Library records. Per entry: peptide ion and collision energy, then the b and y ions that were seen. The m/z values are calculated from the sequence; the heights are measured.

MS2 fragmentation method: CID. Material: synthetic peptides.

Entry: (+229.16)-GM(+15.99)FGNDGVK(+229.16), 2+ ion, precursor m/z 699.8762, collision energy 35
287.192[3] (b1)
376.276[20] (y1)
434.227[3] (b2)
475.344[4] (y2)
532.366[100] (y3)
581.295[3] (b3)
638.317[2] (b4)
647.393[7] (y4)
752.360[2] (b5)
761.435[3] (y5)
818.457[6] (y6)
867.387[59] (b6)
924.408[2] (b7)
965.525[7] (y7)
1023.477[8] (b8)
1112.561[1] (y8)

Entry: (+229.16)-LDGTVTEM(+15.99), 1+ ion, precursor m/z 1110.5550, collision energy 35
343.254[7] (b1)
396.144[2] (y3)
458.281[100] (b2)
515.303[10] (b3)
616.350[33] (b4)
653.281[1] (y6)
715.419[58] (b5)
768.308[2] (y7)
816.466[24] (b6)
945.509[42] (b7)

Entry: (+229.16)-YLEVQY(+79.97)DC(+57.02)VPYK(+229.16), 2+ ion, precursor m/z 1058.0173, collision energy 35
376.276[14] (y1)
393.234[8] (b1)
505.763[1] (y6^2)
506.318[12] (b2)
539.339[4] (y2)
635.360[34] (b3)
636.392[100] (y3)
734.429[20] (b4)
735.460[13] (y4)
861.904[1] (y11^2)
862.487[14] (b5)
895.491[33] (y5)
1010.518[11] (y6)
1105.517[6] (b6)
1220.544[37] (b7)
1253.547[8] (y7)
1380.574[11] (b8)
1381.606[9] (y8)
1479.643[54] (b9)
1480.674[40] (y9)
1576.696[1] (b10)
1609.717[3] (y10)
1722.801[6] (y11)
1739.759[7] (b11)

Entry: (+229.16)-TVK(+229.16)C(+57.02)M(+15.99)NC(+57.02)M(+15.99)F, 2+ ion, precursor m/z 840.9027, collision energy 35
313.122[5] (y2)
331.218[18] (b1)
430.286[19] (b2)
473.152[5] (y3)
474.291[9] (b4^2)
547.809[26] (b5^2)
587.195[14] (y4)
604.830[19] (b6^2)
626.263[6] (y7^2)
684.846[89] (b7^2)
734.231[30] (y5)
758.363[100] (b8^2)
787.544[98] (b3)
894.261[25] (y6)
947.575[8] (b4)
1094.610[15] (b5)
1208.653[11] (b6)
1251.519[17] (y7)
1350.588[12] (y8)
1368.684[6] (b7)

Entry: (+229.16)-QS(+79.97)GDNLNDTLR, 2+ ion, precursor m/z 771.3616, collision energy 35
288.203[3] (y2)
358.229[8] (b1)
389.251[33] (y3)
504.278[4] (y4)
525.227[9] (b2)
582.249[2] (b3)
592.751[1] (y10^2)
618.321[8] (y5)
697.276[29] (b4)
731.405[100] (y6)
811.318[5] (b5)
845.448[54] (y7)
924.403[6] (b6)
960.474[4] (y8)
1017.496[58] (y9)
1038.445[5] (b7)
1153.472[23] (b8)
1184.494[6] (y10)
1367.604[3] (b10)

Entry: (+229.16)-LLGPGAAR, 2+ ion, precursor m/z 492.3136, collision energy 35
175.119[28] (y1)
246.156[2] (y2)
317.193[2] (y3)
343.254[60] (b1)
374.215[2] (y4)
456.338[52] (b2)
471.267[34] (y5)
513.360[34] (b3)
528.289[62] (y6)
610.413[2] (b4)
641.373[100] (y7)
667.434[37] (b5)
738.471[62] (b6)
809.508[56] (b7)

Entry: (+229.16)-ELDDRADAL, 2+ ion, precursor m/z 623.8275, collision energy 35
330.669[3] (y6^2)
359.213[6] (b1)
429.730[9] (b5^2)
444.725[3] (y8^2)
465.248[3] (b6^2)
472.297[6] (b2)
522.762[100] (b7^2)
545.304[21] (y5)
558.280[30] (b8^2)
587.324[71] (b3)
660.331[55] (y6)
702.351[18] (b4)
775.358[2] (y7)
858.452[2] (b5)
888.442[5] (y8)
929.489[2] (b6)

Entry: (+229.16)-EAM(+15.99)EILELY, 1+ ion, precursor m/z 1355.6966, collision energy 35
430.250[3] (b2)
577.285[2] (b3)
706.328[12] (b4)
819.412[23] (b5)
932.496[26] (b6)
997.491[51] (y8)
1061.539[92] (b7)
1174.623[100] (b8)

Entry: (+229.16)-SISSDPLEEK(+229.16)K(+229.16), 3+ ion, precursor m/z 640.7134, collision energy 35
317.202[1] (b1)
367.270[3] (y2^2)
376.276[2] (y1)
430.286[1] (b2)
431.792[4] (y3^2)
496.313[2] (y4^2)
601.381[100] (y6^2)
702.411[1] (y8^2)
719.377[45] (b5)
745.927[3] (y9^2)
772.932[2] (b10^2)
802.469[3] (y10^2)
1058.557[1] (b8)

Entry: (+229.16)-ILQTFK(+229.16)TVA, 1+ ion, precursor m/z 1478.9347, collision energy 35
456.338[2] (b2)
584.397[9] (b3)
647.429[10] (y4)
685.445[8] (b4)
794.497[10] (y5)
832.513[13] (b5)
895.545[13] (y6)
1023.604[13] (y7)
1136.688[31] (y8)
1189.771[96] (b6)
1290.819[84] (b7)
1389.887[100] (b8)

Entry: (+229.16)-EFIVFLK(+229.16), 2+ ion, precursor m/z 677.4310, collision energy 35
359.213[47] (b1)
376.276[52] (y1)
489.360[48] (y2)
506.281[61] (b2)
619.365[100] (b3)
636.428[96] (y3)
718.434[77] (b4)
735.497[97] (y4)
848.581[44] (y5)
865.502[46] (b5)
978.586[33] (b6)
995.649[55] (y6)

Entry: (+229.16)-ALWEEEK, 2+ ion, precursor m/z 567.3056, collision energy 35
276.155[19] (y2)
301.207[10] (b1)
405.198[8] (y3)
414.291[15] (b2)
534.241[6] (y4)
600.371[17] (b3)
720.320[3] (y5)
729.413[50] (b4)
833.404[7] (y6)
858.456[100] (b5)
987.498[47] (b6)

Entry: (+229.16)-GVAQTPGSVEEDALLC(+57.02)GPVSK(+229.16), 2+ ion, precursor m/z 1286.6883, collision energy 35
376.276[7] (y1)
386.260[9] (b2)
457.297[13] (b3)
463.308[20] (y2)
562.376[1] (y3)
585.356[46] (b4)
659.429[21] (y4)
686.403[64] (b5)
716.450[44] (y5)
783.456[1] (b6)
840.478[6] (b7)
876.481[58] (y6)
927.510[15] (b8)
943.990[5] (y16^2)
989.565[45] (y7)
1026.578[17] (b9)
1102.649[19] (y8)
1143.596[1] (y20^2)
1155.621[22] (b10)
1173.686[100] (y9)
1288.713[2] (y10)
1399.690[88] (b12)
1417.756[19] (y11)
1470.727[21] (b13)
1546.798[23] (y12)
1583.811[36] (b14)
1645.867[10] (y13)
1696.896[40] (b15)
1732.899[7] (y14)
1789.920[10] (y15)
1856.926[19] (b16)
1886.973[97] (y16)
1913.948[8] (b17)
1988.021[12] (y17)

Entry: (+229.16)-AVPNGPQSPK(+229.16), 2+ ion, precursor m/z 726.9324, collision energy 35
301.207[31] (b1)
376.276[28] (y1)
400.276[44] (b2)
421.750[3] (y6^2)
473.328[34] (y2)
497.328[6] (b3)
527.298[28] (y8^2)
560.361[22] (y3)
576.832[9] (y9^2)
611.371[31] (b4)
668.393[28] (b5)
688.419[22] (y4)
785.472[16] (y5)
842.493[22] (y6)
893.504[6] (b7)
956.536[6] (y7)
980.536[16] (b8)
1053.589[100] (y8)
1077.589[9] (b9)
1152.657[3] (y9)